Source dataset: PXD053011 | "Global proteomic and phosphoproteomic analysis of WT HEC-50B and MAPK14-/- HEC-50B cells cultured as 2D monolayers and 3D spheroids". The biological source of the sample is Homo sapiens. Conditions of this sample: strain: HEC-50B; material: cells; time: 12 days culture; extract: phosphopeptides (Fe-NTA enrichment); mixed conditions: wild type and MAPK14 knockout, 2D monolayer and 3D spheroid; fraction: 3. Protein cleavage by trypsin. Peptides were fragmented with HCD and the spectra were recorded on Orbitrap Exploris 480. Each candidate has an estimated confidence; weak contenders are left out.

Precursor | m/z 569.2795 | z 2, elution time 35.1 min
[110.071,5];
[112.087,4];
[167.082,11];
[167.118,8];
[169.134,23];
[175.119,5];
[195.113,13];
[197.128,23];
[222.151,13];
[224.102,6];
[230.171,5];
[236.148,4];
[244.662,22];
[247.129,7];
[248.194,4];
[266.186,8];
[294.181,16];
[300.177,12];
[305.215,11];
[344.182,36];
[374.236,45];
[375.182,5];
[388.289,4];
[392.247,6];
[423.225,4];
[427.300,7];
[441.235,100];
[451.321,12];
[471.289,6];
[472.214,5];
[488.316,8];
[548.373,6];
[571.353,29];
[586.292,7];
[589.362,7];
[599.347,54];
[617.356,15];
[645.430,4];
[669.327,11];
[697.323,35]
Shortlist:
  [TMTpro]-S[Phospho]PQPPVE (prob. 0.99)
Modified residues: a TMTpro tag on the N-terminus and phosphorylation on S1 | Elemental formula: C41[13C]7H78N9[15N]2O18P | Mass error: +0.4 ppm | Share of listed intensity explained: 58% | Bonds covered: 4 of 6 | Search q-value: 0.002 | Protein: Heterogeneous nuclear ribonucleoprotein U (HNRNPU, Q00839) | Measured neutral mass: 1136.544 Da | Termini: one end was not made by the enzyme
Fragment annotation: [(247.129, "y2"), (344.182, "y3"), (441.235, "y4"), (472.214, "b1"), (697.323, "b3"), (423.225, "y4-18"), (471.289, "b2-98"), (599.347, "b3-98"), (669.327, "a3"), (167.118, "int(PP-28)"), (169.134, "int(PV-28)"), (195.113, "int(PP)"), (197.128, "int(PV)"), (294.181, "int(PPV)"), (305.215, "tag ion")]